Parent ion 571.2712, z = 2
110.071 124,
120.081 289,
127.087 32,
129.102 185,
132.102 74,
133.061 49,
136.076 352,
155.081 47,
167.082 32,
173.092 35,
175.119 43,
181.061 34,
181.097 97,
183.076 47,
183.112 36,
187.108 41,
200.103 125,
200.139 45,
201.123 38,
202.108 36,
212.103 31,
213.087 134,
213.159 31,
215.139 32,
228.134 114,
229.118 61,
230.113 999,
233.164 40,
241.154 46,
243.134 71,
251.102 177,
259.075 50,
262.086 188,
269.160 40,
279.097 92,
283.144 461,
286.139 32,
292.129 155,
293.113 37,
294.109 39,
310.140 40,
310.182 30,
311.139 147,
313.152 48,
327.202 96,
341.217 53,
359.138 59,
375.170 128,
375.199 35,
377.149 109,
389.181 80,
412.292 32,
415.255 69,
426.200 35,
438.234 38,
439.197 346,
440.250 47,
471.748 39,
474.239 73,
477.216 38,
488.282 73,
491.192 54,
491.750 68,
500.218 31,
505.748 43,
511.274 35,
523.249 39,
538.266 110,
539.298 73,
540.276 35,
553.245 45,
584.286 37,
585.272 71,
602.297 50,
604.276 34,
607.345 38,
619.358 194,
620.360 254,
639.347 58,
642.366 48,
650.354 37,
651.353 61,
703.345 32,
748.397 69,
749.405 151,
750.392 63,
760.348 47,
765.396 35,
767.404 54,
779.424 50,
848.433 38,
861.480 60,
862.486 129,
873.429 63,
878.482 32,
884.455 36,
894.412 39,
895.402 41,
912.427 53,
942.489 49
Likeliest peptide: FYQVLNM[Oxidation]PN
Posterior probability: 99%
Close rivals: -
Mods: oxidation on M7
Elemental formula: C52H76N12O15S
Bond coverage: 7 of 8
Taxon: Staphylococcus aureus
Order not fixed by the main ion series: F1-Y2
Ions assigned:
133.061  y1
230.113  y2
377.149  y3
491.192  y4
604.276  y5
703.345  y6
311.139  b2
439.197  b3
538.266  b4
651.353  b5
765.396  b6
912.427  b7
212.103  y2-H2O
213.087  y2-NH3
313.152  y3-CH4SO
359.138  y3-H2O
540.276  y5-CH4SO
639.347  y6-CH4SO
767.404  y7-CH4SO
848.433  b7-CH4SO
894.412  b7-H2O
895.402  b7-NH3
283.144  a2
327.202  int VLN
341.217  int QVL
375.170  int LNM[Oxidation]
474.239  int VLNM[Oxidation]
120.081  immonium F
136.076  immonium Y
Looks chimeric with: AQYHLM[Oxidation]LHI (2+), giving y1 132.102, b2 200.103, y2 269.160, y5 642.366, b6 760.348, y6 779.424, b7 873.429, y7 942.489

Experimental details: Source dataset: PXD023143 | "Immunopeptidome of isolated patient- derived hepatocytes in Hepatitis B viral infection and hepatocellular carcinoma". Species: Homo sapiens. Experimental condition: extract: HLA-I bound peptides (immunoprecipitation). Prep note: protease digestion skipped. Note that the data were acquired on Orbitrap Fusion Lumos with HCD fragmentation.